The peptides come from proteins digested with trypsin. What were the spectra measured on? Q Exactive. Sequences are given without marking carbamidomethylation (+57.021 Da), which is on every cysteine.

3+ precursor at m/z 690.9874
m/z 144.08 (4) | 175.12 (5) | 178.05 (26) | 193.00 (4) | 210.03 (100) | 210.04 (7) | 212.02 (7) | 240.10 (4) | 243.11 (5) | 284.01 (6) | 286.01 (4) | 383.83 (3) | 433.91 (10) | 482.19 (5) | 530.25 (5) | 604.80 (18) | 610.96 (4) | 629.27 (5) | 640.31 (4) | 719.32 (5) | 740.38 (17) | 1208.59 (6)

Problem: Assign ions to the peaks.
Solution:
175.12 y1
530.25 y4
740.38 y6
1208.59 y10
604.80 y10(2+)
640.31 y11(2+)
240.10 b2
482.19 b4
629.27 b5

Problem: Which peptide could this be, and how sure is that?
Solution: [-17.0265]-QQNQFYAPENQPISMHR
Confidence: 99%

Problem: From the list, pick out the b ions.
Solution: b2, b4 and b5.

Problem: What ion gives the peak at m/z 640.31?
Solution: The peak at m/z 640.31 is assigned to y11(2+), which represents the last 11 residues (APENQPISMHR), charge 2+.

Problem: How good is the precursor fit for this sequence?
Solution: The error is +1.3 ppm relative to the theoretical m/z of 690.9865.

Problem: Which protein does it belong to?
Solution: Putative Mitochondrial ribosomal protein S18 (C3747_57g66, A0A2V2WV26, Trypanosoma cruzi), residues 248 to 264; number of other genes with the same peptide: 2.